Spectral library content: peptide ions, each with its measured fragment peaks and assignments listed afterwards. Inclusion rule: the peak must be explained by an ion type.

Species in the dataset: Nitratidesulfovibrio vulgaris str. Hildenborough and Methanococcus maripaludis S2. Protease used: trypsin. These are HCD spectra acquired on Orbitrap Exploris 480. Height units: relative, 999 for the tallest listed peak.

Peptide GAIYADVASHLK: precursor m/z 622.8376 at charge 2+
101.071 / 28 a(2)
110.072 / 31 imm H
129.066 / 45 b(2)
129.103 / 30 y(1)-H2O
130.087 / 23 y(1)-NH3
136.076 / 236 imm Y
147.113 / 57 y(1)
207.113 / 74 int. YA-CO
214.155 / 40 a(3)
225.099 / 23 int. SH
235.108 / 73 int. YA
242.150 / 436 b(3)
249.160 / 145 int. IY-CO
251.151 / 32 int. HL
260.198 / 28 y(2)
277.156 / 67 int. IY
296.136 / 29 int. ASH
348.195 / 28 int. AIY
350.136 / 85 int. YAD
377.220 / 56 a(4)
397.255 / 105 y(3)
405.213 / 67 b(4)
409.220 / 37 int. ASHL
420.733 / 32 y(8)(2+)
448.253 / 45 a(5)
463.222 / 21 int. IYAD
476.253 / 29 b(5)
484.289 / 175 y(4)
502.264 / 186 y(9)(2+)
555.327 / 255 y(5)
558.808 / 74 y(10)(2+)
591.275 / 20 b(6)
654.394 / 225 y(6)
751.408 / 24 y(7)-H2O
769.420 / 648 y(7)
822.449 / 44 y(8)-H2O
840.458 / 994 y(8)
1003.522 / 999 y(9)
1116.607 / 58 y(10)
Est. probability: 99%